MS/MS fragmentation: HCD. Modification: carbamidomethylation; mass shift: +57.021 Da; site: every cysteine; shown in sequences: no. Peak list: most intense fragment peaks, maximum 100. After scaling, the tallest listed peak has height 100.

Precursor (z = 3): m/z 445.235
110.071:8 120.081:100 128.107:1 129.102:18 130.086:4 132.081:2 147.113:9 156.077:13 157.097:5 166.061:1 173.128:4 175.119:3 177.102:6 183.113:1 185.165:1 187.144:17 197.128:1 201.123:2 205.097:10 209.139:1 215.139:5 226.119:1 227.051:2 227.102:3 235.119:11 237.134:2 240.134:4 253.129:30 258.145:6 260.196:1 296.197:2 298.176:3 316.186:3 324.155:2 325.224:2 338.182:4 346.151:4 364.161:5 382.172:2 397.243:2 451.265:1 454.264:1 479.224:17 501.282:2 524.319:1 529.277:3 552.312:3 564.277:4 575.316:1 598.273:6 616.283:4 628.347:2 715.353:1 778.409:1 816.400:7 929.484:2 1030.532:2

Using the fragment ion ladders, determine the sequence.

The precursor at m/z 445.235, charge 3+, has a neutral mass of 1332.683 Da.

Stepping through the y ions from the C-terminus, beginning from water plus a proton (19.018):
y1 156.077: +137.059 = H
y2 253.129: +97.052 = P
y3 382.172: +129.043 = E
y4 479.224: +97.052 = P
y5 616.283: +137.059 = H
y6 715.353: +99.070 = V
y7 816.400: +101.047 = T
y8 929.484: +113.084 = L/I
y9 1030.532: +101.048 = T
Step from the final y ion to the whole peptide (MH+): 303.16 = a gap that could be F + R

Putting the steps together: [gap 303.16]TLTVHPEPH. This is not a full sequence. I and L are not distinguished.

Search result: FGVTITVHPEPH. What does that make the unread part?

303.16: FGV, 303.158 by calculation
Total: 1332.683 Da calculated, 1332.683 Da from the precursor.

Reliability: near certain
Peak labels:
ion	m/z
immonium F	120.08
y2	253.13
GV-CO internal	129.10
TI-CO internal	187.14
y4	479.22
y1	156.08
y2-H2O	235.12
b2	205.10
immonium H	110.07
y7	816.40
a2	177.10
y5-H2O	598.27
GVT internal	258.15
TI internal	215.14
y3-H2O	364.16
GV internal	157.10
TVH internal	338.18
GVT-H2O internal	240.13
VT-CO internal	173.13
y5	616.28
TIT internal	316.19
TIT-H2O internal	298.18
PE internal	227.10
VT internal	201.12
y8	929.48
PEP internal	324.16
VH internal	237.13
y3	382.17
y9	1030.53
ITVH internal	451.27
y6	715.35
TI-H2O internal	197.13
VT-H2O internal	183.11
VH-CO internal	209.14